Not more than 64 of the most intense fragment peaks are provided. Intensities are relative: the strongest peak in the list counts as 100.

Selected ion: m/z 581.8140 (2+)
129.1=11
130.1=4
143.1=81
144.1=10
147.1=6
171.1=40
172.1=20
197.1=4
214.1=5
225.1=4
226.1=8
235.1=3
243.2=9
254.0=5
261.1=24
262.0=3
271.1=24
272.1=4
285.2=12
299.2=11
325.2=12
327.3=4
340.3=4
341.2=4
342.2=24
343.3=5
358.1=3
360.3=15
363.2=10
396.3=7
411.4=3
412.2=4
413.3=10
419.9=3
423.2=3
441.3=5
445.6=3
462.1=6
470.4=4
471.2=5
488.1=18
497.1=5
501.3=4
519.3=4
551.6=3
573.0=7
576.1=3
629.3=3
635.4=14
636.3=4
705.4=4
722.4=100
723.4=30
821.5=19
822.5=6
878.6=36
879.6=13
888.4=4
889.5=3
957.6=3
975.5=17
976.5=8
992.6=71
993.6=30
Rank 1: AVNGVSFQVNK (firm, 99%)
Theoretical neutral mass: 1161.6142 Da | Precursor error: -0.7 ppm | Explained intensity: 74% | Cleavages seen: 8 of 10 | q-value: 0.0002 | Source protein: Oligopeptide/dipeptide ABC transporter, ATPase subunit (Ccel_1765, B8I2X3)
Matched peaks: y1-H2O = 129.1, a2 = 143.1, y1 = 147.1, b2 = 171.1, y2-H2O = 243.2, y2 = 261.1, b3 = 285.2, b4-NH3 = 325.2, b4 = 342.2, y3 = 360.3, y7++ = 411.4, a5 = 413.3, b5-H2O = 423.2, b5 = 441.3, y4-NH3 = 471.2, p-H2O++ = 573.0, y5 = 635.4, y5 isotope = 636.3, y6-NH3 = 705.4, y6 = 722.4, y6 isotope = 723.4, y7 = 821.5, y7 isotope = 822.5, y8 = 878.6, y8 isotope = 879.6, y9-NH3 = 975.5, y9-NH3 isotope = 976.5, y9 = 992.6, y9 isotope = 993.6

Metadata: Cell pellets lysed in SDS/DTT buffer at 60 °C, TCA/acetone precipitation, filter-aided sample preparation with Trypsin/LysC digestion; 2D-LC-MS/MS, label-free, on an Orbitrap instrument. Sample details: organism: Ruminiclostridium cellulolyticum + Desulfovibrio vulgaris + Methanospirillum hungatei + Methanosaeta concilii; strain: H10 + Hildenborough + JF-1 + GP6; material: cells (quad-culture cell pellet); medium: modified VM medium with 10 g/L cellulose. Digestion was done with trypsin. Acquisition details: instrument LTQ Orbitrap Elite, fragmentation HCD. Low-resolution MS/MS; allow 0.5 m/z on fragment masses.